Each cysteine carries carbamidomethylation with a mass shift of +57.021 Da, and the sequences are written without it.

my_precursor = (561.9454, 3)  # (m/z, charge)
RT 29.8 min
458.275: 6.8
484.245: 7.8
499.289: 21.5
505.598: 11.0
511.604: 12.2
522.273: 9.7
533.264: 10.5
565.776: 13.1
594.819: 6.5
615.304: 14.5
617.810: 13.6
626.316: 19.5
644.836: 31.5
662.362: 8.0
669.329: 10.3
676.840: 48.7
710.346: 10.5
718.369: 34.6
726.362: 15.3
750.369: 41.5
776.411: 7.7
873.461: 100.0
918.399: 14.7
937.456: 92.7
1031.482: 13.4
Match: SPFTEGKPNGFLSM(ox)R - almost certain
Chemical formula: C74H114N20O23S; Calculated monoisotopic mass: 1682.8086 Da; Explained intensity: 76%; Cleavages seen: 7 of 14; Observed mass: 1682.814 Da; Specificity: one end was not made by the enzyme; Stretches of unproven order: S1-P2, E5-K7, P8-N9, L12-R15
Peak annotations: 522.273 y4; 669.329 y5 +F; 726.362 y6 +G; 937.456 y8 +PN; 626.316 y11²⁺ +EGK; 676.840 y12²⁺ +T; 750.369 y13²⁺ +F; 458.275 y4-CH4SO; 662.362 y6-CH4SO; 776.411 y7-CH4SO; 873.461 y8-CH4SO; 617.810 y11-NH3²⁺; 644.836 y12-CH4SO²⁺; 718.369 y13-CH4SO²⁺

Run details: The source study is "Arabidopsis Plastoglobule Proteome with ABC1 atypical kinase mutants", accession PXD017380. Sample from Arabidopsis thaliana. The sample: strain: Col-0; time: 2.5 weeks growth; medium: soil, 16 hour photoperiod. The protease used was trypsin. MS used: Q Exactive.